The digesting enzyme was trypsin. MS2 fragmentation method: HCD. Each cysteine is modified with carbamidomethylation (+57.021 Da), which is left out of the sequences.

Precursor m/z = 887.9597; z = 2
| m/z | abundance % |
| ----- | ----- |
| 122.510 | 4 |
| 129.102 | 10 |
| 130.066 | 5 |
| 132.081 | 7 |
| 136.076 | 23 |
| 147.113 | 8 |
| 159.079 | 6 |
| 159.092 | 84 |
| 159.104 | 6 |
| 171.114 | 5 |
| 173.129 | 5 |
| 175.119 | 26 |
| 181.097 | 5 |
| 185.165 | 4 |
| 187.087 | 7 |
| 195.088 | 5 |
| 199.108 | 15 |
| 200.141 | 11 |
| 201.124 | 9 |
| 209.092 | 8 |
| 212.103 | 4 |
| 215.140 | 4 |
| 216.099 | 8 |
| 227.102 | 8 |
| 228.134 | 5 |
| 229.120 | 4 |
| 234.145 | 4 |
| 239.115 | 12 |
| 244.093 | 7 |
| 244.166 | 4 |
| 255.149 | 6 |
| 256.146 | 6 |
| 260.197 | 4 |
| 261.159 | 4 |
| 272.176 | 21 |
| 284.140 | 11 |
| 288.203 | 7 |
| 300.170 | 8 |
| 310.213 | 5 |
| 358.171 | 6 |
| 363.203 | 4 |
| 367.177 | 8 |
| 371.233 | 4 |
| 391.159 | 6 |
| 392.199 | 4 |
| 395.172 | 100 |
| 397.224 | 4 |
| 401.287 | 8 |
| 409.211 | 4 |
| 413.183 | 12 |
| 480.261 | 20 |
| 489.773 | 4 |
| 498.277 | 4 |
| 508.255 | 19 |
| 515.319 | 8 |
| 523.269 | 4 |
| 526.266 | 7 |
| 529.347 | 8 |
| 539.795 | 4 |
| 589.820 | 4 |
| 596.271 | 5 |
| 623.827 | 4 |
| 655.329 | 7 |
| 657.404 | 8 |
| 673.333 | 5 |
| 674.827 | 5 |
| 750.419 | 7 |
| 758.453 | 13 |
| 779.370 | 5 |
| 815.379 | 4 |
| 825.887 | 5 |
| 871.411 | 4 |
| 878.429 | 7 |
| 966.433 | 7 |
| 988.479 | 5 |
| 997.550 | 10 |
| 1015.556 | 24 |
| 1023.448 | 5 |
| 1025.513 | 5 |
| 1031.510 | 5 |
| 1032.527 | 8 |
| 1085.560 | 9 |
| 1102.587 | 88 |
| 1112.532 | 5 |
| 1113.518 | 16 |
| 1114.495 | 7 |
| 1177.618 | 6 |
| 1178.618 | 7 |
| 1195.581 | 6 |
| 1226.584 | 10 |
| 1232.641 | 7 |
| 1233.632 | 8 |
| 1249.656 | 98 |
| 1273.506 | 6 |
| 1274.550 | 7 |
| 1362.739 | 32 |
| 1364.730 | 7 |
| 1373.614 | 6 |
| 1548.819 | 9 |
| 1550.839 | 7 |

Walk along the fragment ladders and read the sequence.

The precursor at m/z 887.9597, charge 2+, has a neutral mass of 1773.905 Da.

y series read C-terminus first; origin at water plus a proton (19.018):
y1 175.119: +156.101 = R
y2 288.203: +113.084 = L/I
y3 401.287: +113.084 = L/I
y4 529.347: +128.060 = Q
y5 657.404: +128.057 = Q
y6 758.453: +101.049 = T
y8 1015.556: +257.103 = a gap, perhaps A + W, or C(+57.02) + P, or E + Q
y9 1102.587: +87.031 = S
y10 1249.656: +147.069 = F
y11 1362.739: +113.083 = L/I
y12 1548.819: +186.080 = W
Gap between the last y ion and the whole peptide (MH+): 226.09 = a gap, perhaps E + P

b ladder, read from the N-terminal end, beginning with a proton (1.007):
b2 227.102: +226.095 = a gap, perhaps E + P
b3 413.183: +186.081 = W
b4 526.266: +113.083 = L/I
b5 673.333: +147.067 = F

Partial sequence: [gap 226.095]WLFS[gap 257.103]TQQLLR. Each L may be isoleucine.

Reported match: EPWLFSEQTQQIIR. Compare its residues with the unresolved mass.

226.095: EP, 226.095 by calculation
257.103: EQ, 257.101 by calculation
The peptide's calculated mass is 1773.905 Da.

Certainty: 99%
Annotated peaks: 159.092 is immonium W | 175.119 is y1 | 199.108 is a2 | 209.092 is b2-H2O | 227.102 is b2 | 256.146 is PW-CO internal | 261.159 is LF internal | 272.176 is WL-CO internal | 284.140 is PW internal | 288.203 is y2 | 300.170 is WL internal | 358.171 is QTQ internal | 395.172 is b3-H2O | 397.224 is PWL internal | 401.287 is y3 | 413.183 is b3 | 508.255 is b4-H2O | 526.266 is b4 | 529.347 is y4 | 655.329 is b5-H2O | 657.404 is y5 | 673.333 is b5 | 758.453 is y6 | 997.550 is y8-H2O | 1015.556 is y8 | 1085.560 is y9-NH3 | 1102.587 is y9 | 1249.656 is y10 | 1362.739 is y11 | 1548.819 is y12